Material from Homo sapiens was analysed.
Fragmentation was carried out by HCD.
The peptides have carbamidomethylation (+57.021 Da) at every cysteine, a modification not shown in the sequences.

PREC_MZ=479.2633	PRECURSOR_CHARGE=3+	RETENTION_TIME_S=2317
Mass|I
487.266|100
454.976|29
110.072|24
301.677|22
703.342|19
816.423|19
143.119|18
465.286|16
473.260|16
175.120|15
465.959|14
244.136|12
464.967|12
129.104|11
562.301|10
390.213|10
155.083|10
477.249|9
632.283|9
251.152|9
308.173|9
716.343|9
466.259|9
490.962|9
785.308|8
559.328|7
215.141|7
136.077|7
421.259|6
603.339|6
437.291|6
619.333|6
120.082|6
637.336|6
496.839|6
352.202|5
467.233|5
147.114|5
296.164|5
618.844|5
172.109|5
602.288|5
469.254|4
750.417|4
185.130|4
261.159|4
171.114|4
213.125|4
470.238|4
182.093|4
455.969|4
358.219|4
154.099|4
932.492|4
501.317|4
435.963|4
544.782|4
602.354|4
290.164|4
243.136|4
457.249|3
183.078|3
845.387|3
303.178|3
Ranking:
  QALGLHLTDPSQR (confidence 99%)
Modifications: none | Calculated mass: 1434.7579 Da | Precursor error: +7.1 ppm | Matched intensity: 64% | Order not shown by the fragments: Q1-A2, G4-L5
Fragment annotation: {"y1": 175.120, "y2": 303.178, "y3": 390.213, "y4": 487.266, "y4 2+": 244.136, "y5": 602.288, "y6": 703.342, "y7": 816.423, "y8 2+": 477.249, "y10 2+": 562.301, "y11 2+": 618.844, "y4-H2O": 469.254, "y4-NH3": 470.238, "b2-H2O": 182.093, "b2-NH3": 183.078, "b3-NH3": 296.164, "b4-H2O": 352.202, "b5-H2O": 465.286, "b6-H2O 2+": 301.677, "b7-H2O 2+": 358.219, "b9-NH3": 932.492, "b9-H2O 2+": 466.259, "a2": 172.109, "precursor-H2O 3+": 473.260, "internal-LG-CO": 143.119, "internal-LG": 171.114, "internal-AL": 185.130, "internal-LT": 215.141, "internal-LH": 251.152, "internal-GLH": 308.173, "internal-LGLH": 421.259, "H immonium": 110.072}